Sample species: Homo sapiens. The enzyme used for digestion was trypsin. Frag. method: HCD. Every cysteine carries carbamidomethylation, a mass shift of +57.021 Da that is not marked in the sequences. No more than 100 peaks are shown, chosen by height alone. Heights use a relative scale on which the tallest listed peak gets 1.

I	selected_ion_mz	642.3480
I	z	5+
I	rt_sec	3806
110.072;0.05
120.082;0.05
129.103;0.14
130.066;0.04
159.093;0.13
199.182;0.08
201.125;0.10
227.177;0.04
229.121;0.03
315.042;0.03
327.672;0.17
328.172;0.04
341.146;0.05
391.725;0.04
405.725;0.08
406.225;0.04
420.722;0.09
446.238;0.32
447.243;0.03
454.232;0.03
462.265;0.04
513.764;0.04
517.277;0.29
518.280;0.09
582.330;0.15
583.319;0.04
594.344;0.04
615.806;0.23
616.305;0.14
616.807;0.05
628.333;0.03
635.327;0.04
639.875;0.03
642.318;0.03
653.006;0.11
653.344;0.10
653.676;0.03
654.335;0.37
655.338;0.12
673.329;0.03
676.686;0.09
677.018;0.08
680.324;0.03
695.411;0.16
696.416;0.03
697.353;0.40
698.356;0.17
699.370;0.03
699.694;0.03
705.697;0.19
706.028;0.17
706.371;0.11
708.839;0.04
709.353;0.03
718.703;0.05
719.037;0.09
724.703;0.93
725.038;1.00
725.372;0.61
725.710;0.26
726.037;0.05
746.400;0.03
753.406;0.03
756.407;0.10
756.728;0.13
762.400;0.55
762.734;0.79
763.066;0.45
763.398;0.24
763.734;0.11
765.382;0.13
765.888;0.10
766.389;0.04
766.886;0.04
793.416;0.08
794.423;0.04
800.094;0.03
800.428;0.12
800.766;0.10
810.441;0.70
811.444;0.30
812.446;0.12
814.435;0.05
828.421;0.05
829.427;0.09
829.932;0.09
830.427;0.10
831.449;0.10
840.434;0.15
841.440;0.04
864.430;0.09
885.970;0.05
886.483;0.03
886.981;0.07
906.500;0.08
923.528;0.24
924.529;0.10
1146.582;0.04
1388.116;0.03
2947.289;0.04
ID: DIKPENLLLGSAGELKIADFGWSVHAPSSR (prob. 0.99)
Mods: none
Elemental formula: C144H227N39O44
Monoisotopic mass: 3206.6724 Da
Error: +9.7 ppm
Bond coverage: 21 of 29
Protein: Aurora kinase A (AURKA, O14965)
Protein positions: 256-285
Residues whose order the peaks leave open: D1-I2, K3-E5, G13-E14, F20-G21, P27-R30
Peak annotations:
ion	m/z
H immonium	110.072
F immonium	120.082
W immonium	159.093
int(LL-CO)	199.182
a2	201.125
int(LL)	227.177
b2	229.121
y6^2	327.672
y6^2+i	328.172
int(PEN)	341.146
b7^2	405.725
b7^2+i	406.225
y8^2	420.722
y4	446.238
y4+i	447.243
int(PENL)	454.232
b8^2	462.265
y9^2	513.764
y5	517.277
y5+i	518.280
b11-NH3^2	582.330
b5	583.319
y11^2	615.806
y11^2+i	616.305
y11^2+2i	616.807
y18^3	653.006
y18^3+i	653.344
y18^3+2i	653.676
y6	654.335
y6+i	655.338
y12^2	673.329
y19^3	676.686
y19^3+i	677.018
b6-NH3	680.324
b6	697.353
b6+i	698.356
y20^3	705.697
y20^3+i	706.028
y13^2	708.839
y21^3	724.703
y21^3+i	725.038
y21^3+2i	725.372
y21^3+3i	725.710
y7	753.406
y22^3	762.400
y22^3+i	762.734
y22^3+2i	763.066
y22^3+3i	763.398
y14^2	765.382
y14^2+i	765.888
y14^2+2i	766.389
y14^2+3i	766.886
b7-NH3	793.416
b7-NH3+i	794.423
y23^3	800.094
b7	810.441
b7+i	811.444
b7+2i	812.446
y15^2	829.427
y15^2+i	829.932
y15^2+2i	830.427
y8	840.434
y8+i	841.440
y16^2	885.970
b8-NH3	906.500
b8	923.528
b8+i	924.529